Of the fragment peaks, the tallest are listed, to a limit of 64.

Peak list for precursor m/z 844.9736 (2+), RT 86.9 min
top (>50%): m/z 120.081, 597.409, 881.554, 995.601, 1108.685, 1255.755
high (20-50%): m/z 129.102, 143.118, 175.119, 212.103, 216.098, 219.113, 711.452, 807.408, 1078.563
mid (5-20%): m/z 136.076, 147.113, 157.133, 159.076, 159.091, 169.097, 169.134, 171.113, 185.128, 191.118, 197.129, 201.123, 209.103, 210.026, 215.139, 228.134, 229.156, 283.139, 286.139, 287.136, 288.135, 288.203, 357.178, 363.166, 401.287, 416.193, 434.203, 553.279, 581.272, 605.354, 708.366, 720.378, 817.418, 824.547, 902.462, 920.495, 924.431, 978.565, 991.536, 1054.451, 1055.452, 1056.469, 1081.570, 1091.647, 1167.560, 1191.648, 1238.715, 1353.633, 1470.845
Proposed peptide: FASQFLNGLNPVLIR (near certain)
Mods: none | Calculated monoisotopic mass: 1687.9410 Da | Precursor mass error: -4.9 ppm | Protein match: Polyunsaturated fatty acid lipoxygenase ALOX15B (ALOX15B, O15296) | Location: 238-252 | Taxon: Homo sapiens | Stretches of unproven order: F1-A2, S3-Q4, G8-L9, P11-V12
Matched peaks: {"175.119": "y(1)", "288.203": "y(2)", "401.287": "y(3)", "597.409": "y(5)", "711.452": "y(6)", "881.554": "y(8)", "995.601": "y(9)", "1108.685": "y(10)", "1255.755": "y(11)", "1470.845": "y(13)", "219.113": "b(2)", "434.203": "b(4)", "581.272": "b(5)", "978.565": "y(9)-NH3", "288.135": "b(3)-H2O", "416.193": "b(4)-H2O", "191.118": "a(2)", "553.279": "a(5)", "143.118": "int. GL-CO", "159.076": "int. AS", "169.134": "int. PV-CO", "171.113": "int. GL", "197.129": "int. PV", "212.103": "int. NP", "216.098": "int. SQ", "228.134": "int. LN", "287.136": "int. ASQ", "363.166": "int. SQF", "120.081": "immonium F"}

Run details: Derived from Homo sapiens. Conditions of this sample: material: lung tissue; clinical group: lung adenocarcinoma tumor; method: nanoLC-MS/MS, Q Exactive Plus, data-dependent, label-free. Fragmentation was done with HCD.